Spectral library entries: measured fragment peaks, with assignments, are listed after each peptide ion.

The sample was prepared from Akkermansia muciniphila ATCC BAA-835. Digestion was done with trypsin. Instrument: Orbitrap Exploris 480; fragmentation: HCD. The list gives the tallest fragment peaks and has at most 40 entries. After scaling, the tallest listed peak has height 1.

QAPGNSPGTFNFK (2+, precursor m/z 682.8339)
[110.072, 0.059]
[120.081, 0.106] "imm. F"
[129.102, 0.197] "y1-H2O"
[130.086, 0.053] "y1-NH3"
[147.113, 0.115] "y1"
[154.097, 0.183]
[155.082, 0.382] "internal PG"
[172.108, 0.409] "a2"
[182.092, 0.248] "b2-H2O"
[183.077, 0.062] "b2-NH3"
[200.103, 0.233] "b2"
[269.125, 0.291] "internal PGN"
[294.181, 0.095] "y2"
[328.161, 0.079]
[338.144, 0.097]
[356.156, 0.291] "internal PGNS"
[408.226, 0.117] "y3"
[538.223, 0.069] "b6-NH3"
[555.289, 0.107] "y4"
[574.276, 0.134] "y11-H2O(2+)"
[574.774, 0.344] "y11-NH3(2+)"
[583.285, 0.993] "y11(2+)"
[618.803, 0.052] "y12(2+)"
[639.319, 0.141] "y5-NH3"
[656.337, 0.059] "y5"
[665.400, 0.091]
[673.828, 0.356] "precursor-H2O(2+)"
[713.360, 0.117] "y6"
[792.392, 0.070]
[793.392, 0.073] "y7-NH3"
[810.415, 1.000] "y7"
[872.393, 0.061]
[897.447, 0.293] "y8"
[1011.493, 0.133] "y9"
[1051.495, 0.064]
[1053.472, 0.058] "b11-H2O"
[1068.512, 0.288] "y10"
[1147.551, 0.056] "y11-H2O"
[1148.544, 0.099] "y11-NH3"
[1165.564, 0.802] "y11"
Match confidence: 99%

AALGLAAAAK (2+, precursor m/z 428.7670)
[110.072, 0.023]
[115.087, 0.296] "a2"
[129.102, 0.158] "y1-H2O"
[130.086, 0.029] "y1-NH3"
[143.081, 0.240] "b2"
[143.118, 0.023] "internal LG-CO"
[147.113, 0.057] "y1"
[157.133, 0.070] "internal AL-CO"
[171.113, 0.066] "internal LG"
[185.129, 0.040] "internal AL"
[211.144, 0.039]
[214.119, 0.026] "internal AAA"
[218.150, 0.064] "y2"
[242.149, 0.066] "internal ALG"
[256.166, 0.039] "b3"
[284.197, 0.021] "internal LGL"
[285.193, 0.027] "a4"
[289.187, 0.082] "y3"
[313.188, 0.094] "b4"
[339.206, 0.023]
[356.231, 0.035]
[357.730, 0.065] "y8(2+)"
[359.028, 0.038]
[360.225, 0.104] "y4"
[381.248, 0.020]
[384.224, 0.098]
[398.278, 0.023] "a5"
[410.243, 0.023]
[426.273, 0.029] "b5"
[431.262, 0.232] "y5"
[455.261, 0.068]
[469.315, 0.024] "a6"
[496.250, 0.021]
[497.307, 0.030] "b6"
[515.258, 0.145]
[529.313, 0.021]
[544.347, 0.183] "y6"
[601.367, 1.000] "y7"
[714.451, 0.389] "y8"
[785.494, 0.044] "y9"
Match confidence: 99%

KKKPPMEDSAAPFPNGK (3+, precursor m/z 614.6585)
[129.102, 0.708] "b2(2+)"
[175.119, 0.077]
[204.134, 0.113] "y2"
[217.134, 0.105]
[257.197, 0.089] "b2"
[301.188, 0.103]
[330.179, 0.302] "y6(2+)"
[397.218, 0.083] "y4-H2O"
[398.203, 0.187] "y4-NH3"
[415.230, 0.965] "y4"
[420.244, 0.081] "b7(2+)"
[477.758, 0.093] "b8(2+)"
[500.284, 0.114]
[521.273, 0.132] "b9(2+)"
[534.283, 0.077]
[542.795, 0.102]
[547.787, 0.122] "b10-H2O(2+)"
[548.282, 0.136] "b10-NH3(2+)"
[556.792, 0.304] "b10(2+)"
[562.299, 0.168] "y5"
[570.217, 0.081]
[578.314, 0.076]
[583.305, 0.095] "b11-H2O(2+)"
[583.799, 0.143] "b11-NH3(2+)"
[592.310, 0.466] "b11(2+)"
[597.338, 0.303]
[605.846, 0.088]
[606.344, 0.112]
[608.988, 0.088] "precursor-NH3(3+)"
[641.341, 0.109]
[659.351, 1.000] "y6"
[714.371, 0.124] "b13(2+)"
[729.339, 0.241] "y14(2+)"
[730.386, 0.328] "y7"
[799.323, 0.076]
[801.425, 0.166] "y8"
[888.458, 0.101] "y9"
[988.482, 0.158]
[1003.485, 0.101] "y10"
[1183.616, 0.132] "b11"
Match confidence: 99%

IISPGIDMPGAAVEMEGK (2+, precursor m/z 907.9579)
[110.071, 0.138]
[129.102, 0.228] "y1-H2O"
[136.076, 0.121]
[155.081, 0.075] "internal PG"
[159.092, 0.072]
[199.181, 0.175] "a2"
[204.135, 0.089] "y2"
[227.175, 0.147] "b2"
[242.114, 0.103] "internal SPG"
[268.165, 0.076] "internal PGI"
[314.209, 0.083] "b3"
[327.203, 0.097]
[337.188, 0.055]
[355.200, 0.075] "internal ISPG"
[383.193, 0.250] "internal PGID"
[438.237, 0.071]
[459.294, 0.072]
[464.217, 0.089] "y4"
[470.229, 0.077]
[514.232, 0.138] "internal PGIDM"
[525.267, 0.084] "internal PGAAVE"
[593.260, 0.103] "y5"
[601.266, 0.078]
[661.299, 0.080]
[692.330, 0.066] "y6"
[751.356, 0.630] "y15(2+)"
[763.367, 0.086] "y7"
[769.387, 0.054]
[785.356, 0.061]
[794.875, 0.220] "y16(2+)"
[889.444, 0.074]
[891.423, 0.078] "y9"
[988.478, 1.000] "y10"
[1027.512, 0.058]
[1052.547, 0.055] "b11"
[1119.519, 0.219] "y11"
[1234.546, 0.339] "y12"
[1404.653, 0.099] "y14"
[1501.702, 0.137] "y15"
[1588.727, 0.077] "y16"
Match confidence: 99%